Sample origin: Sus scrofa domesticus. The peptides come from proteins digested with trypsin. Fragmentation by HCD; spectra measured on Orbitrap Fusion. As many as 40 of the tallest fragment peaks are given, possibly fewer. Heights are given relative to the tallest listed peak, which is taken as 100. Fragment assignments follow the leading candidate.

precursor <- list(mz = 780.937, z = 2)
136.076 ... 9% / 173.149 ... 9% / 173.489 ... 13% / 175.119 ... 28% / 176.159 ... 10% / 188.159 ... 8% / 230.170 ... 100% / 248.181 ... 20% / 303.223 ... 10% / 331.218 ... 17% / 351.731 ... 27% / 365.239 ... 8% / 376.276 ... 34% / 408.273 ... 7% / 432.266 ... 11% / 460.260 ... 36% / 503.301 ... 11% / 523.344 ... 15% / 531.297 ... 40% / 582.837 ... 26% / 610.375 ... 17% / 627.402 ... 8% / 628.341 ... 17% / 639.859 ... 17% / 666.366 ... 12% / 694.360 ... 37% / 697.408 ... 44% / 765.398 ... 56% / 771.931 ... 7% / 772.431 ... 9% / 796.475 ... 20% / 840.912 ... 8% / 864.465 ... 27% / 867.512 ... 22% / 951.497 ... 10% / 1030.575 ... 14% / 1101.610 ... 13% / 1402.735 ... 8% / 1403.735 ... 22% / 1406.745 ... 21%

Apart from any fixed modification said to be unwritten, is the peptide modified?
Yes, it carries a TMT 6/10/11-plex tag on the N-terminus and a TMT 6/10/11-plex tag on K10.

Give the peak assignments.
376.276 -> y1; 523.344 -> y2; 610.375 -> y3; 697.408 -> y4; 796.475 -> y5; 867.512 -> y6; 1030.575 -> y7; 1101.610 -> y8; 331.218 -> b1; 460.260 -> b2; 531.297 -> b3; 694.360 -> b4; 765.398 -> b5; 864.465 -> b6; 951.497 -> b7; 303.223 -> a1; 432.266 -> a2; 503.301 -> a3; 666.366 -> a4; 771.931 -> precursor-H2O^2+; 136.076 -> Imm-Y; 230.170 -> cleaved tag; 772.431 -> precursor-H2O^2+ M+1

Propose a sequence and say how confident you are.
(+229.16)-TEAYAVSSFK(+229.16)
P(correct): 0.99

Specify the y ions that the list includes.
y1, y2, y3, y4, y5, y6, y7 and y8.

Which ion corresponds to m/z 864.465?
m/z 864.465 is labelled b6, which refers to the first 6 residues (TEAYAV), charge 1+.

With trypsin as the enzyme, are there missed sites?
Zero.